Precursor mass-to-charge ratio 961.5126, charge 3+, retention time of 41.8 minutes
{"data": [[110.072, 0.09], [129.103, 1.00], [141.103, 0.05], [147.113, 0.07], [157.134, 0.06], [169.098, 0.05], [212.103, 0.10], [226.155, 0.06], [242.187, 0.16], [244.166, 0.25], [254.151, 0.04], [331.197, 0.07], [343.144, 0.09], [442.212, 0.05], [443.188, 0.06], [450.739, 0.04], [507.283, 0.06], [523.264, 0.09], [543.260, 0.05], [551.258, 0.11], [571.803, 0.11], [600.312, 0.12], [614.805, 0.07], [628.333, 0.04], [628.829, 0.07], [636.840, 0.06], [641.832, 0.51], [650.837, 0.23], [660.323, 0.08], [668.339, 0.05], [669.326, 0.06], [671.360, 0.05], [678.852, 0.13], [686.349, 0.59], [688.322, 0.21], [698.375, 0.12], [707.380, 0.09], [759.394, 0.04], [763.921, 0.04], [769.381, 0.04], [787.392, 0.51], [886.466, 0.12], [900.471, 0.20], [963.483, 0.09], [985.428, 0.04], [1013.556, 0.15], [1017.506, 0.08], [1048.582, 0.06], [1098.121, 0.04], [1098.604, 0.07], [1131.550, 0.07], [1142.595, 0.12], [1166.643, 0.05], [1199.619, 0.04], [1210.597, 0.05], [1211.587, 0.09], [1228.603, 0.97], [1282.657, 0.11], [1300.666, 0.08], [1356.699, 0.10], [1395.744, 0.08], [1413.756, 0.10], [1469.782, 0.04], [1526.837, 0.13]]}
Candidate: ALNDHHVLLEGTLLKPNMVTPGSNSPK, 99%
Molecular formula: C126H208N36O39S; Monoisotopic mass: 2881.5120 Da; Error: +1.4 ppm; Share of listed intensity explained: 94%; Bond coverage: 19 of 26; Stretches of unproven order: A1-H5, P21-N24
Peak identities: 110.07 immonium H; 129.10 y1-H2O+; 147.11 y1+; 157.13 a2+; 212.10 internal PN; 226.16 y2-H2O+; 242.19 internal LK; 244.17 y2+; 331.20 y3+; 343.14 internal PNM; 442.21 internal PNMV; 443.19 internal PGSNS; 450.74 b8++; 507.28 b9++; 523.26 a5+; 543.26 internal PNMVT; 551.26 b5+; 571.80 b10++; 600.31 b11++; 614.81 y12++; 641.83 b12-H2O++; 650.84 b12++; 660.32 a6+; 668.34 y7-H2O+; 669.33 y7-NH3+; 678.85 y13++; 686.35 y7+; 688.32 b6+; 698.38 b13-H2O++; 707.38 b13++; 759.39 a7+; 763.92 b14++; 769.38 b7-H2O+; 787.39 b7+; 886.47 y9+; 900.47 b8+; 1013.56 b9+; 1017.51 y10+; 1048.58 b19++; 1098.12 y21++; 1131.55 y11+; 1142.60 b10+; 1166.64 y22++; 1199.62 b11+; 1210.60 y12-H2O+; 1211.59 y12-NH3+; 1228.60 y12+; 1282.66 b12-H2O+; 1300.67 b12+; 1356.70 y13+; 1395.74 b13-H2O+; 1413.76 b13+; 1469.78 y14+; 1526.84 b14+

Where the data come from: Protease used: trypsin. The method of fragmentation was HCD.